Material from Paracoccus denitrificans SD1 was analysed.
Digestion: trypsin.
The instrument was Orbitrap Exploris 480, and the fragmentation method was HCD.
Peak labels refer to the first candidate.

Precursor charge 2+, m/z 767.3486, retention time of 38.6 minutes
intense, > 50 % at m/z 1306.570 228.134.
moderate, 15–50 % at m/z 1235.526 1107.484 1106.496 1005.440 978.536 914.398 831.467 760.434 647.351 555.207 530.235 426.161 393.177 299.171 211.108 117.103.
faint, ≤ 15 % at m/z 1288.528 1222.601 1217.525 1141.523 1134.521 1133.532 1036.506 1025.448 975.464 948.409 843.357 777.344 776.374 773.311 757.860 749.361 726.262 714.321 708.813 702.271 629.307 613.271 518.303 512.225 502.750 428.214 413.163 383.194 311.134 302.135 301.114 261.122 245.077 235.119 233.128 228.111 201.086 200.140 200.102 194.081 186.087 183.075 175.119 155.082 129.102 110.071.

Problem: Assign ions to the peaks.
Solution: 393.18 [y3], 530.24 [y4], 629.31 [y5], 776.37 [y6], 948.41 [y8], 1005.44 [y9], 1106.50 [y10], 1235.53 [y11], 1306.57 [y12], 228.13 [b2], 299.17 [b3], 428.21 [b4], 1141.52 [b11], 512.23 [y4-H2O], 1217.53 [y11-H2O], 708.81 [y13-H2O^2], 211.11 [b2-NH3], 200.14 [a2], 183.08 [internal AE-H2O], 200.10 [internal QA], 201.09 [internal AE], 233.13 [internal PY-CO], 235.12 [internal HP], 261.12 [internal PY], 302.14 [internal AET], 110.07 [imm. H]

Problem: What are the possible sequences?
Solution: VQAETGGDFVHPYN
Match confidence: 0.99
Competing matches: none found